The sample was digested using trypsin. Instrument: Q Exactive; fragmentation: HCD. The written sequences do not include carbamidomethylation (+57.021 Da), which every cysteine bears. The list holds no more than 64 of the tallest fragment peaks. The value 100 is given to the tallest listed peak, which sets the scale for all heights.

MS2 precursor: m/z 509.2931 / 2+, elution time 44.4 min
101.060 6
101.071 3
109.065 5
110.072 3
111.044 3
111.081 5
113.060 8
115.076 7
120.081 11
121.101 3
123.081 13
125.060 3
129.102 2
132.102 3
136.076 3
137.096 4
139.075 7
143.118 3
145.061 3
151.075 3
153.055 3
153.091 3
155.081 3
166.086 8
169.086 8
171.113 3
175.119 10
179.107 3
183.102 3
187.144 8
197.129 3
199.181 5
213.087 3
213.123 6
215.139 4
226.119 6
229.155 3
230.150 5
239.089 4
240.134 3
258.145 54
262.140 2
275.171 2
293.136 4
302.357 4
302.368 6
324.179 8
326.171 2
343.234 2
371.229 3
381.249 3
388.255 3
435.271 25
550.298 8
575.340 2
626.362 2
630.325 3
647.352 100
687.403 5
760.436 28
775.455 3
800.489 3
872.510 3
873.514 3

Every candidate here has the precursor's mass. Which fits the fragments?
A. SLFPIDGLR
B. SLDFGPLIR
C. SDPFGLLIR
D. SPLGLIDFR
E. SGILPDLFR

E, which is SGILPDLFR. Series b and y, matched ions: 1 for A, 1 for B, 1 for C, 2 for D and 10 for E.

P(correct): 0.99
Identified fragments: imm(F) = 120.081, int(GI-CO) = 143.118, b2 = 145.061, int(GI) = 171.113, y1 = 175.119, int(PD) = 213.087, a3 = 230.150, b3-H2O = 240.134, b3 = 258.145, y5++ = 324.179, int(LPD) = 326.171, a4 = 343.234, b4 = 371.229, int(GILP) = 381.249, y3 = 435.271, y4 = 550.298, y5-NH3 = 630.325, y5 = 647.352, y6 = 760.436, y7 = 873.514